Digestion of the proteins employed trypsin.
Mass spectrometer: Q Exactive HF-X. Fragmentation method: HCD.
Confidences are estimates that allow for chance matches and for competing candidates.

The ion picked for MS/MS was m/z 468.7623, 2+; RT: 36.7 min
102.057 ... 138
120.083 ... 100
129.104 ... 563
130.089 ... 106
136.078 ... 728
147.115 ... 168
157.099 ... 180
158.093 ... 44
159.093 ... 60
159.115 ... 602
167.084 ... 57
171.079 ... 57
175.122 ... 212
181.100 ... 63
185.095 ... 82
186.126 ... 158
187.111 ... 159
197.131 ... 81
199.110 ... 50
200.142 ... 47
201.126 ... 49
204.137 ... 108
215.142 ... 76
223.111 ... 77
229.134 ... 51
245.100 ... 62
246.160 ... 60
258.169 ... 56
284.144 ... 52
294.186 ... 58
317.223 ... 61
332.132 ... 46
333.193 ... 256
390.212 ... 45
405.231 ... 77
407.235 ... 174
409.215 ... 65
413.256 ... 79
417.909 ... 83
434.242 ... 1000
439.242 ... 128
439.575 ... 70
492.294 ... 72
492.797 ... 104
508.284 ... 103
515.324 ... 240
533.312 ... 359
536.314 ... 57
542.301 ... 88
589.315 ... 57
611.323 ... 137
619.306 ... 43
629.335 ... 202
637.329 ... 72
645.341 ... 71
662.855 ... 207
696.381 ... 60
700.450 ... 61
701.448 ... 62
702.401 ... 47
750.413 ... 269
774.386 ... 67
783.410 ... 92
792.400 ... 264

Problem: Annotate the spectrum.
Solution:
147.115: y1 +K
407.235: y3 +PY
508.284: y4 +T
637.329: y5 +E
750.413: y6 +L
187.111: b2 +SV
129.104: y1-H2O
130.089: y1-NH3
390.212: y3-NH3
159.115: a2
102.057: immonium E
136.078: immonium Y

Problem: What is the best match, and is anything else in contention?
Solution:
#1 SVLETPYK | 0.98
Probable second peptide in the scan: SPM[Oxidation]SPWGKPTLGK (3+), giving b2 185.095, y2 204.137, y3 317.223, b3 332.132, y5 515.324, y7 700.450